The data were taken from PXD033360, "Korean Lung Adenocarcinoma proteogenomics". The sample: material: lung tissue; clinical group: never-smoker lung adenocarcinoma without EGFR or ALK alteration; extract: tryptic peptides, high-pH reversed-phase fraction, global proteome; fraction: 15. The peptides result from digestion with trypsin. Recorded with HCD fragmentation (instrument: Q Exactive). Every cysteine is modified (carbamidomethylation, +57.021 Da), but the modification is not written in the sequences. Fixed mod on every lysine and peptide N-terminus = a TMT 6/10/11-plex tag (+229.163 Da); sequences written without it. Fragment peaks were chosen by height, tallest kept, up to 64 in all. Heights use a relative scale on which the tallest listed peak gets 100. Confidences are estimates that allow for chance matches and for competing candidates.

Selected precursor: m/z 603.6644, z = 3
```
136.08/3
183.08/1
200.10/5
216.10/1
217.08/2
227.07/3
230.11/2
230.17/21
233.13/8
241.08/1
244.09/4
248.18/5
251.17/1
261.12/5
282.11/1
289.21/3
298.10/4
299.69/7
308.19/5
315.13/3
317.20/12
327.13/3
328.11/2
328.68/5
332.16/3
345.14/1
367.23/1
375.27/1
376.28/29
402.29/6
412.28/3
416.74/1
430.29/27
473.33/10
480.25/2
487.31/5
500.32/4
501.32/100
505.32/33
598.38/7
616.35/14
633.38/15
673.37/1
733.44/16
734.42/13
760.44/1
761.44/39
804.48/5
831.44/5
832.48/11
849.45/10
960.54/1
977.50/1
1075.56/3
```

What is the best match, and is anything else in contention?
#1 SLAPYAQDTQEK | confident, 99%

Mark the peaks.
b3 501.32
b5 761.44
y2 505.32
y1 376.28
b2 430.29
tag ion 230.17
a5 733.44
y3 633.38
y3-NH3 616.35
y4 734.42
b1 317.20
b6 832.48
y5 849.45
a3 473.33
internal-PY-CO 233.13
b4 598.38
a2 402.29
y3-H2O^2 308.19
internal-AQ 200.10
a6 804.48
internal-PY 261.12
y5-H2O 831.44
y2-H2O 487.31
internal-QD 244.09
Imm-Y 136.08
internal-APY 332.16
internal-AQD 315.13
a1 289.21
b8 1075.56
internal-QDT-H2O 327.13
b2-H2O 412.28
internal-TQ 230.11
internal-DT 217.08
y6-H2O^2 480.25
internal-QD-CO 216.10
b7 960.54
internal-QDT 345.14

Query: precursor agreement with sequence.
The calculated m/z equals 603.6647; accordingly, the error equals -0.4 ppm.

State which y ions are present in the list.
y1, y2, y3, y4 and y5.

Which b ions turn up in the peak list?
b1, b2, b3, b4, b5, b6, b7 and b8.